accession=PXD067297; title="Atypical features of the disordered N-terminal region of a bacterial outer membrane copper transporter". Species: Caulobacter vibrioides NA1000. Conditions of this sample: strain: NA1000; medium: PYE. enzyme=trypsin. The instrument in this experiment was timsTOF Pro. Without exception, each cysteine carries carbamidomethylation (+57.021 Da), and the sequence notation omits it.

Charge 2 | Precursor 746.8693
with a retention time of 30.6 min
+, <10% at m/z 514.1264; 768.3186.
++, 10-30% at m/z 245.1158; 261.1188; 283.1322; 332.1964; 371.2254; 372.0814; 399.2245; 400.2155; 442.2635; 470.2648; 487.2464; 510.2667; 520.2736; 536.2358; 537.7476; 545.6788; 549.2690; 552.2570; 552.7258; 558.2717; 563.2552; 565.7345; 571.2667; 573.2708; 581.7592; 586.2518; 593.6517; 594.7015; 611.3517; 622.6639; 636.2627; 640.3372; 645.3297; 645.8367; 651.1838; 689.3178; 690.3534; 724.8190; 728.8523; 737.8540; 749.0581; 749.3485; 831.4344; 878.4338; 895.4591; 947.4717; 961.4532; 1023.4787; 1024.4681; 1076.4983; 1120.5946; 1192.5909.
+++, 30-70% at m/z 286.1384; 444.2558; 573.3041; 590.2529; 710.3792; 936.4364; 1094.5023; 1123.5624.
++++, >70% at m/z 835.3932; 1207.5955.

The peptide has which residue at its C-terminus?
The residue is arginine (R).

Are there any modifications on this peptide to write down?
No reportable modification.

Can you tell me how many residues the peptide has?
Peptide length = 14 residues.

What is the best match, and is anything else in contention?
GEVIASTFDEPATR
Estimated probability: 0.99

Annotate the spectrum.
b3 (286.1384), b4 (399.2245), a5 (442.2635), y4 (444.2558), b5 (470.2648), y5 (573.3041), b7-H2O (640.3372), y12-NH3^2+ (645.3297), y12-NH3^2+ isotope (645.8367), precursor-H2O^2+ (737.8540), y7 (835.3932), y8 (936.4364), y9 (1023.4787), y10-H2O (1076.4983), y10 (1094.5023), y11 (1207.5955)